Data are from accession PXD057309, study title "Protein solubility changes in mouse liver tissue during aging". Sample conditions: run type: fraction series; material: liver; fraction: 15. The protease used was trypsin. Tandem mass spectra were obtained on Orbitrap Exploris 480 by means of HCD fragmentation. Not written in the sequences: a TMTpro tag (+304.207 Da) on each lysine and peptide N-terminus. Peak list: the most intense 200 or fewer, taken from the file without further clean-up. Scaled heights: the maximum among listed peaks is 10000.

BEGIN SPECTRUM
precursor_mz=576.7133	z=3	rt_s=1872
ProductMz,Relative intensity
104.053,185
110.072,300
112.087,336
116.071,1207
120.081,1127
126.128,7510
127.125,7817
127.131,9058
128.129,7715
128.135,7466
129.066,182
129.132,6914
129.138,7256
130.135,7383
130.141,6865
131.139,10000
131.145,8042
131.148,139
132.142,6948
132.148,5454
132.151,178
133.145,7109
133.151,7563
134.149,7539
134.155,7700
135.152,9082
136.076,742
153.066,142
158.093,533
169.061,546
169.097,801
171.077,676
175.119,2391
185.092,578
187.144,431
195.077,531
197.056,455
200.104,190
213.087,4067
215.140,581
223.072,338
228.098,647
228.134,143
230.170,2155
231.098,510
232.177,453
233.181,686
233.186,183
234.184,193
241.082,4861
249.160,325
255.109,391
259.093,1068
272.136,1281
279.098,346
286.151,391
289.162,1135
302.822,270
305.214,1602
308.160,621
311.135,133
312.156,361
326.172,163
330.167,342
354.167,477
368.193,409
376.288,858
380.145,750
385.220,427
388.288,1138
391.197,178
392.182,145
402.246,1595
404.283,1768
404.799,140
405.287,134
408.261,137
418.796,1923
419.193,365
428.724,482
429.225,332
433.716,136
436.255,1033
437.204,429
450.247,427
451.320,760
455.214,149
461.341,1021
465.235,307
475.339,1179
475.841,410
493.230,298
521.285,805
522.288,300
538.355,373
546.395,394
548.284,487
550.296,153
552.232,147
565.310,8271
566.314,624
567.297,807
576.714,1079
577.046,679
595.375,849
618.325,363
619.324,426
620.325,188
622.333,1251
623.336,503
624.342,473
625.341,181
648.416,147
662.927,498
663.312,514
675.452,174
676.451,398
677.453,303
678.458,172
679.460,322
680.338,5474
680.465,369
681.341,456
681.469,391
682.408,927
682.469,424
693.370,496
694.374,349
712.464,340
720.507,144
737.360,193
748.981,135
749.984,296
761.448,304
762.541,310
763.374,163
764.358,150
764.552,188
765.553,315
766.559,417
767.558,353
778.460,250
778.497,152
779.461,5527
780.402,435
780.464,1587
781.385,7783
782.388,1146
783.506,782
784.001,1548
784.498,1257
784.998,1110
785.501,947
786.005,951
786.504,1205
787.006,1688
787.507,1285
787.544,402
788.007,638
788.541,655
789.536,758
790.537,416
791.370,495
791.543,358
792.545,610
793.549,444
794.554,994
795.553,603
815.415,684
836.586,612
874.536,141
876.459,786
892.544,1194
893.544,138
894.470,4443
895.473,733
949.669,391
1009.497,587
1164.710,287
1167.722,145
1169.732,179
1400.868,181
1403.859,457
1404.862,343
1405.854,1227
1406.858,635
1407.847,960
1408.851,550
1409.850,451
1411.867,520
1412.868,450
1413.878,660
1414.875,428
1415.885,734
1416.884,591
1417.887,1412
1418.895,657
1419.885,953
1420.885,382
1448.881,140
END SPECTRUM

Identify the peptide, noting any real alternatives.
VKLPSGSK
Est. probability: 99%
Alternatives: none close

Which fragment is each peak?
126.128,reporter
127.125,reporter
127.131,reporter
128.129,reporter
128.135,reporter
129.132,reporter
129.138,reporter
130.135,reporter
130.141,reporter
131.139,reporter
131.145,reporter
131.148,reporter
132.142,reporter
132.148,reporter
132.151,reporter
133.145,reporter
133.151,reporter
134.149,reporter
134.155,reporter
135.152,reporter
305.214,intact tag
376.288,a1
404.283,b1
405.287,b1 13C
418.796,b2++
451.320,y1
475.339,b3++
475.841,b3++ 13C
538.355,y2
576.714,precursor+++
577.046,precursor+++ 13C
595.375,y3
662.927,y7++
682.408,y4
761.448,y5-H2O
779.461,y5
780.464,y5 13C
836.586,b2
874.536,y6-H2O
892.544,y6
893.544,y6 13C
949.669,b3

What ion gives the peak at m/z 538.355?
You are looking at y2 at m/z 538.355, which corresponds to the last 2 residues (SK), charge 1+.

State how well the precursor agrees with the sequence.
The error is +3.1 ppm, given a calculated m/z of 576.7115.

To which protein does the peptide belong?
Large ribosomal subunit protein uL2 (Rpl8, P62918), residues 148 to 155; number of other genes with the same peptide: 1.

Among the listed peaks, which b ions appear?
b1, b2 and b3.